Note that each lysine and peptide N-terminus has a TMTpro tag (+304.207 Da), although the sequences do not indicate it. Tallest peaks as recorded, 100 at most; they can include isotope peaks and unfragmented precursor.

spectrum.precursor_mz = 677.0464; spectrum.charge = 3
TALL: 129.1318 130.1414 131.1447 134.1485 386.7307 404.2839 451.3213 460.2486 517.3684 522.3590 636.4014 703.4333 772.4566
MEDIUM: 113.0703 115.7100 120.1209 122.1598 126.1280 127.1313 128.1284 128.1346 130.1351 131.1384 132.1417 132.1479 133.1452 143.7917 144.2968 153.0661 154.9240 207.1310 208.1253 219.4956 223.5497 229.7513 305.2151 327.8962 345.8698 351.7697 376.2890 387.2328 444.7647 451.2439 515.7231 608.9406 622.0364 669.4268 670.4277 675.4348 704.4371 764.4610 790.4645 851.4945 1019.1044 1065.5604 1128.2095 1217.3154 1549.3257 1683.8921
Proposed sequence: VLGESM[+15.9949]AGISQNAK
Probability: 99%
Monoisotopic mass: 2028.1171 Da
Share of listed intensity explained: 65%
Bonds covered: 10 of 13
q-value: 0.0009
Source protein: Talin-2 (Tln2, Q71LX4)
Residues: 1405-1418
Precursor neutral mass: 2028.117 Da
Matched peaks:
126.1280 reporter ion
127.1313 reporter ion
128.1284 reporter ion
128.1346 reporter ion
129.1318 reporter ion
130.1351 reporter ion
130.1414 reporter ion
131.1384 reporter ion
131.1447 reporter ion
132.1417 reporter ion
132.1479 reporter ion
133.1452 reporter ion
134.1485 reporter ion
305.2151 whole tag
376.2890 a1
404.2839 b1
451.3213 y1
517.3684 b2
522.3590 y2
636.4014 y3
675.4348 a4
703.4333 b4
704.4371 b4 13C
764.4610 y4
772.4566 b5-H2O
790.4645 b5
851.4945 y5
1065.5604 b8

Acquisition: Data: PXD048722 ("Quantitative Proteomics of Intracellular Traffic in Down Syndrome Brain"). The sample originates from Mus musculus. Experimental condition: strain: Ts65Dn x B6C3F1 offspring; material: cerebral cortex synaptic fraction; extract: Triton-insoluble synaptic fraction. Protease for the digest: trypsin. The peptides were measured on Orbitrap Fusion.